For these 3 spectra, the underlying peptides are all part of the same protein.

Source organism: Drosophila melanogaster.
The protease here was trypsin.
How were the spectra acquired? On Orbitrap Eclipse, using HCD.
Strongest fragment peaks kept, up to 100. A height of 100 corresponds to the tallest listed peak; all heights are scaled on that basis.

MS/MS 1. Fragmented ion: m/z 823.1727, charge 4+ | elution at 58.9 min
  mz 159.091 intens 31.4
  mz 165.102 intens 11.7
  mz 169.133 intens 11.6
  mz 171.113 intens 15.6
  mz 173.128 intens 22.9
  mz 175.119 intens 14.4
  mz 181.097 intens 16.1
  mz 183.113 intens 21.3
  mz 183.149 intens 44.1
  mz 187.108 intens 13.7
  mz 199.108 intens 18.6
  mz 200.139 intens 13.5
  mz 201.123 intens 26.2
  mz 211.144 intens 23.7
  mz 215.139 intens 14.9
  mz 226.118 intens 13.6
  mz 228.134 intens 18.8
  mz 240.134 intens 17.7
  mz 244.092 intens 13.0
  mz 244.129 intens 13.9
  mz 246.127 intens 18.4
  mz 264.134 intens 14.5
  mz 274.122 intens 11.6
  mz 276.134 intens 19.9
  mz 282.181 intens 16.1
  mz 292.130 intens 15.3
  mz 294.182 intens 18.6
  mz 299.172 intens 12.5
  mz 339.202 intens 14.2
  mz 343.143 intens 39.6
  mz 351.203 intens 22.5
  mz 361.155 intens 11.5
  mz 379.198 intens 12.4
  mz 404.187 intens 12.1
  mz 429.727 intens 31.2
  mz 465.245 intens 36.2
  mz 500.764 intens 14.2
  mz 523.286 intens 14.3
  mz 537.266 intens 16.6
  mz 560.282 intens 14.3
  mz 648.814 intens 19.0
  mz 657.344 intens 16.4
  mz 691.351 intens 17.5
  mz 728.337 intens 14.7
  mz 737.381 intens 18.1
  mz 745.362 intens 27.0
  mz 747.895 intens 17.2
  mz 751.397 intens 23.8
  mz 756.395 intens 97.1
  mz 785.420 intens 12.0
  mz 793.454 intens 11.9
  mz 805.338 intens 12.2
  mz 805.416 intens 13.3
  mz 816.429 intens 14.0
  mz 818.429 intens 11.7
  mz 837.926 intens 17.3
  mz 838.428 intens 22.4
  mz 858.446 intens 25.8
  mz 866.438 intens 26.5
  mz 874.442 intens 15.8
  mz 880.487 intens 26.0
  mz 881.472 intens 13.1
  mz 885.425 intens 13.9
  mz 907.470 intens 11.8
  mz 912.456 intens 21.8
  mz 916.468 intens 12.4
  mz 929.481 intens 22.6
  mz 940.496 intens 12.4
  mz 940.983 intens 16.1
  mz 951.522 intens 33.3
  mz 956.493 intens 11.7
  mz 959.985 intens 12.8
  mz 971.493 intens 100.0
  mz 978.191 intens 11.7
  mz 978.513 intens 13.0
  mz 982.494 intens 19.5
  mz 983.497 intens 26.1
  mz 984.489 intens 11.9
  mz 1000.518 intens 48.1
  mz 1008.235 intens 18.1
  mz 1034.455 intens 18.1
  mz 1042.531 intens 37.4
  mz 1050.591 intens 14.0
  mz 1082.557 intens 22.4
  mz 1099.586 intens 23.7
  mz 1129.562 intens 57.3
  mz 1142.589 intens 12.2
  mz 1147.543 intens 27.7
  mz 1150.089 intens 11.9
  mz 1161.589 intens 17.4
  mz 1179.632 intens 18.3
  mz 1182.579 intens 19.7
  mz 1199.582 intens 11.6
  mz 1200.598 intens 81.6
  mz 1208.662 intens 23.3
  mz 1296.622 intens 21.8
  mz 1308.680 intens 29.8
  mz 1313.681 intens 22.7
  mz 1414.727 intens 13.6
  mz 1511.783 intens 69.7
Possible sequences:
  FQQGVANLAAVC[Carbamidomethyl]LSVGYPTIASAPHSIAN[Deamidated]GFK	probable
Matched peaks:
- y2, 294.182
- y3, 351.203
- y5, 537.266
- y7, 737.381
- y8, 874.442
- y9, 971.493
- y10, 1042.531
- y11, 1129.562
- y12, 1200.598
- y13, 1313.681
- y13^2, 657.344
- y14, 1414.727
- y15, 1511.783
- y15^2, 756.395
- y16^2, 837.926
- y17^2, 866.438
- b2, 276.134
- b5, 560.282
- b7, 745.362
- b8, 858.446
- b9, 929.481
- b10, 1000.518
- b11, 1099.586
- y12-H2O, 1182.579
- b7-NH3, 728.337
- b9-NH3, 912.456
- b10-NH3, 983.497
- b11-NH3, 1082.557
- int. VA, 171.113
- int. LS-CO, 173.128
- int. PT-H2O, 181.097
- int. LS-H2O, 183.113
- int. SV, 187.108
- int. PT, 199.108
- int. NL-CO, 200.139
- int. LS, 201.123
- int. TI, 215.139
- int. SVG-H2O, 226.118
- int. NL, 228.134
- int. AN[Deamidated]G, 244.092
- int. SVG, 244.129
- int. C[Carbamidomethyl]L-CO, 246.127
- int. C[Carbamidomethyl]L, 274.122
- int. ANL, 299.172
- int. C[Carbamidomethyl]LS-H2O, 343.143
- int. C[Carbamidomethyl]LS, 361.155
- y16^2 M+1, 838.428

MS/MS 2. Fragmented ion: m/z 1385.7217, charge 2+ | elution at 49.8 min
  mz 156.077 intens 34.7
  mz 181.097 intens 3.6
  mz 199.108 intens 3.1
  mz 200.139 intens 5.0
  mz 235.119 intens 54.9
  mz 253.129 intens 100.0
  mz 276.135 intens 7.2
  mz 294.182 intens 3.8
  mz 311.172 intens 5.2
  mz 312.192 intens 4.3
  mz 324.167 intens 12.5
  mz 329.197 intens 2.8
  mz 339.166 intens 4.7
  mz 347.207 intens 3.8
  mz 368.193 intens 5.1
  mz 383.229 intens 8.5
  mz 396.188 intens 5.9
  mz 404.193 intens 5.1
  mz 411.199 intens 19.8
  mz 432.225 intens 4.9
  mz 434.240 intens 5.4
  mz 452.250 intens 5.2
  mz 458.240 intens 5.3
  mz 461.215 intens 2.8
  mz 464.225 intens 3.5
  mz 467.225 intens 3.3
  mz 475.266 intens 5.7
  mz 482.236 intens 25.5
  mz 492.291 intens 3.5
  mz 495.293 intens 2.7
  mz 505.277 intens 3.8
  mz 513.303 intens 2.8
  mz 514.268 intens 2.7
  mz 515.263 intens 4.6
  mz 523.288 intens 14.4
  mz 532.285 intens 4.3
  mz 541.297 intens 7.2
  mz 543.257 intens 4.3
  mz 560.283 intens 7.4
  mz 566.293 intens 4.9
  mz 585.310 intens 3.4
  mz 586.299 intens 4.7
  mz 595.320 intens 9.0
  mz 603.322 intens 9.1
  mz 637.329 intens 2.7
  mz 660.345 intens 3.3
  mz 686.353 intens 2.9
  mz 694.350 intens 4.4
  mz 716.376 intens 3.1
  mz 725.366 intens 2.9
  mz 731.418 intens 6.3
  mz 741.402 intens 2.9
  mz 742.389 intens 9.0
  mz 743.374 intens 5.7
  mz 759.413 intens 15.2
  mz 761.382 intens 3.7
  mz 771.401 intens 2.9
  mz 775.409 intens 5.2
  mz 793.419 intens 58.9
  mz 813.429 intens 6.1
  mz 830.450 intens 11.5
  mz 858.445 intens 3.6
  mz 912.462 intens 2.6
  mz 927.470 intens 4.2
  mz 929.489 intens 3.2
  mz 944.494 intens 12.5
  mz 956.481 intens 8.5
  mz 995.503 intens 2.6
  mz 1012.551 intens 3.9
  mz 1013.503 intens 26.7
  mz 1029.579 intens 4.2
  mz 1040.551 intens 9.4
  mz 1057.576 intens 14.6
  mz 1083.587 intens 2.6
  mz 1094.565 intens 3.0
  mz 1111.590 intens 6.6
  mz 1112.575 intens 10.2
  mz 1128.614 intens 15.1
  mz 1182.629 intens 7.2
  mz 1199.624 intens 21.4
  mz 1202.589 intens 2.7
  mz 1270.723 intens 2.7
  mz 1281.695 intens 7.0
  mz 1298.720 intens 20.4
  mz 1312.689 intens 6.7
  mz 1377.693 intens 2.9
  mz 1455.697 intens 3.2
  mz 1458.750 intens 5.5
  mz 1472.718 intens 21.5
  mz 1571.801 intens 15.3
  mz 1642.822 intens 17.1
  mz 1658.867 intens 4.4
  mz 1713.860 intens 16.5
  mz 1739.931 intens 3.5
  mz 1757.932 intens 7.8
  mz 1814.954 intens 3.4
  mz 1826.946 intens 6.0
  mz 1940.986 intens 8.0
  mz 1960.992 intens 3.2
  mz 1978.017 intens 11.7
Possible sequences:
  AKFQQGVANLAAVC[Carbamidomethyl]LSVGYPTIASAPH	confident
Matched peaks:
- y1, 156.077
- y2, 253.129
- y3, 324.167
- y4, 411.199
- y5, 482.236
- y6, 595.320
- y8, 793.419
- y9, 956.481
- y10, 1013.503
- y11, 1112.575
- y13, 1312.689
- y14, 1472.718
- y16, 1642.822
- y17, 1713.860
- y18, 1826.946
- y19, 1940.986
- b2, 200.139
- b3, 347.207
- b4, 475.266
- b5, 603.322
- b6, 660.345
- b7, 759.413
- b8, 830.450
- b9, 944.494
- b10, 1057.576
- b11, 1128.614
- b13, 1298.720
- b14, 1458.750
- b16, 1658.867
- b17, 1757.932
- b18, 1814.954
- b19, 1978.017
- y2-H2O, 235.119
- y5-H2O, 464.225
- y8-H2O, 775.409
- y11-H2O, 1094.565
- b3-H2O, 329.197
- b4-NH3, 458.240
- b5-H2O, 585.310
- b5-NH3, 586.299
- b7-H2O, 741.402
- b7-NH3, 742.389
- b8-NH3, 813.429
- b9-NH3, 927.470
- b10-NH3, 1040.551
- b11-NH3, 1111.590
- b12-NH3, 1182.629
- b13-NH3, 1281.695
- b17-H2O, 1739.931
- b19-NH3, 1960.992
- a7, 731.418
- a10, 1029.579
- a13, 1270.723
- int. PT-H2O, 181.097
- int. PT, 199.108
- int. FQ, 276.135
- int. PTI-H2O, 294.182
- int. PTI, 312.192
- int. PTIA, 383.229
- int. FQQ, 404.193
- int. FQQG, 461.215
- int. KFQQ, 532.285
- int. PTIASA, 541.297

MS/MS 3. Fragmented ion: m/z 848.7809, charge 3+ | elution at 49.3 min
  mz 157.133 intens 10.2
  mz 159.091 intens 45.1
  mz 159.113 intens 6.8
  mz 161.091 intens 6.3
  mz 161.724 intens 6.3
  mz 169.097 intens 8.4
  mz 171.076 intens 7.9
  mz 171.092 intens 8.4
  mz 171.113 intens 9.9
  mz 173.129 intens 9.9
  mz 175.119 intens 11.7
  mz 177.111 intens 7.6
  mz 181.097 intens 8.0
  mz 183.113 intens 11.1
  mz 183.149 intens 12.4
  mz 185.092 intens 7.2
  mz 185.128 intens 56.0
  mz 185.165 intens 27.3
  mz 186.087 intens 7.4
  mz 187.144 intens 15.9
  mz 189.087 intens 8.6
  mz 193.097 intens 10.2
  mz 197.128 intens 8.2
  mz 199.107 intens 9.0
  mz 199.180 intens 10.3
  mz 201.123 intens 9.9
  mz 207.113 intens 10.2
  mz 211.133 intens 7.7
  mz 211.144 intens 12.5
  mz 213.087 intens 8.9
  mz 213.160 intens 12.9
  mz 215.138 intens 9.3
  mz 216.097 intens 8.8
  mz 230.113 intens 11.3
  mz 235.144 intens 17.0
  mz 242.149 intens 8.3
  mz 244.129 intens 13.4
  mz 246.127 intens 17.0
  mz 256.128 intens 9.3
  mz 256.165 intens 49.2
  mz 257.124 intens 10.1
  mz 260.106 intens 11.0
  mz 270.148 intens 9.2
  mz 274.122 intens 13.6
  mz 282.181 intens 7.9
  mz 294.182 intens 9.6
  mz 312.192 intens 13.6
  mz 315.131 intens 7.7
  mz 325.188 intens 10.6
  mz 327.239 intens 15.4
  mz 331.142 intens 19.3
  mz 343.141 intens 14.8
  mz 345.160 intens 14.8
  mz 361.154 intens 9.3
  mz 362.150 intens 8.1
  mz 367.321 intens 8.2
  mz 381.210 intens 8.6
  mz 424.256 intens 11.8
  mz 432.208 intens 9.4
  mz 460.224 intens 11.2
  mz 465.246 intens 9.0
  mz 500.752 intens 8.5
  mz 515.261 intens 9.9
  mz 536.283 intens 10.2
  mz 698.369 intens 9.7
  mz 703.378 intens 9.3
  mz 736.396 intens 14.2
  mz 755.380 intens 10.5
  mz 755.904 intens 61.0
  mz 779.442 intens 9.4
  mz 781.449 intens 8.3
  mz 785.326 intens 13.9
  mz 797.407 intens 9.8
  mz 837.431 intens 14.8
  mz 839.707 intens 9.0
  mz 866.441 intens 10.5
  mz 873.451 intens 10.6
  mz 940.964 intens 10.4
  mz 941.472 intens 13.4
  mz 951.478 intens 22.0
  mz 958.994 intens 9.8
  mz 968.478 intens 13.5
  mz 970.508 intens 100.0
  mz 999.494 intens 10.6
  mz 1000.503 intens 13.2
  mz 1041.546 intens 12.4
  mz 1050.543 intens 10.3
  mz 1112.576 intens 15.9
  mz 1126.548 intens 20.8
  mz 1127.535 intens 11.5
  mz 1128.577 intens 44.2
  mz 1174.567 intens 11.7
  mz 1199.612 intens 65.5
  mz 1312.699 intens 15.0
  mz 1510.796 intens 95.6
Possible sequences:
  LAAVC[Carbamidomethyl]LSVGYPTIASAPHSIANGFK	confident
Matched peaks:
- y2, 294.182
- y4, 465.246
- y5, 536.283
- y6^2, 325.188
- y7, 736.396
- y8, 873.451
- y9, 970.508
- y10, 1041.546
- y11, 1128.577
- y12, 1199.612
- y13, 1312.699
- y15, 1510.796
- y15^2, 755.904
- y16^2, 837.431
- y19^2, 958.994
- b2, 185.128
- b3, 256.165
- b5, 515.261
- y14-H2O^2, 698.369
- a2, 157.133
- int. AP, 169.097
- int. AV, 171.113
- int. LS-CO, 173.129
- int. PT-H2O, 181.097
- int. LS-H2O, 183.113
- int. AN, 186.087
- int. TI-CO, 187.144
- int. TI-H2O, 197.128
- int. PT, 199.107
- int. LS, 201.123
- int. TI, 215.138
- int. ASA, 230.113
- int. AAV, 242.149
- int. SVG, 244.129
- int. C[Carbamidomethyl]L-CO, 246.127
- int. SAP, 256.128
- int. VC[Carbamidomethyl], 260.106
- int. C[Carbamidomethyl]L, 274.122
- int. PTI, 312.192
- int. AVC[Carbamidomethyl], 331.142
- int. C[Carbamidomethyl]LS-H2O, 343.141
- int. C[Carbamidomethyl]LS, 361.154
- int. VC[Carbamidomethyl]LS, 460.224

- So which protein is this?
  Large ribosomal subunit protein uL10 (RpLP0, P19889).

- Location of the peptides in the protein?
  AKFQQGVANLAAVCLSVGYPTIASAPH (213-239), FQQGVANLAAVCLSVGYPTIASAPHSIANGFK (215-246), LAAVCLSVGYPTIASAPHSIANGFK (222-246).

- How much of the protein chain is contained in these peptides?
  A total of 34 of 317 residues (11%).